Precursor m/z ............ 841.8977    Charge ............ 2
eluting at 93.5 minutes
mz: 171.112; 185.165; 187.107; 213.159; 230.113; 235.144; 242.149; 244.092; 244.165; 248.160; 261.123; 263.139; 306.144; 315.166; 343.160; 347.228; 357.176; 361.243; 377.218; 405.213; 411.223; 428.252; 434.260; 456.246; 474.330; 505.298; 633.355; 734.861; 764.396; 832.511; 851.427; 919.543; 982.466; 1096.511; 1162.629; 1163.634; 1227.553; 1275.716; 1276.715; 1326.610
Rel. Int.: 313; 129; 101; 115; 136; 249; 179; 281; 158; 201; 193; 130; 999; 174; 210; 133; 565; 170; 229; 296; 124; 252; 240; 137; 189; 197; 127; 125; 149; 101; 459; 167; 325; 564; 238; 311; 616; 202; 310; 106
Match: LGADVMNMSMQASSIK
Confidence: firm
Mods: none
Formula: C68H119N19O24S3
Calculated monoisotopic mass: 1681.7837 Da
Bond coverage: 12 of 15
From protein: Aspartate carbamoyltransferase catalytic subunit (pyrB, Q5LX75)
Protein's organism: Ruegeria pomeroyi
Order not fixed by the main ion series: L1-G2, S14-K16
Explained peaks:
  347.228 y3
  434.260 y4
  505.298 y5
  633.355 y6
  764.396 y7
  851.427 y8
  982.466 y9
  1096.511 y10
  1227.553 y11
  1326.610 y12
  171.112 b2
  242.149 b3
  357.176 b4
  456.246 b5
  428.252 a5
  244.092 internal GAD
  343.160 internal GADV
Probably mixed in: AAYVLDQSTGTVLLTK [z=2] - y2 248.160, b3 306.144, y3 361.243, b4 405.213, y4 474.330, y8 832.511, y9 919.543, y11 1162.629, y12 1275.716

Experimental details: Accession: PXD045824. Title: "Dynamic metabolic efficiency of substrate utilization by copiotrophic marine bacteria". The study covers Alteromonas macleodii and Ruegeria pomeroyi DSS-3. Digestion enzyme: trypsin. Measured on Orbitrap Fusion.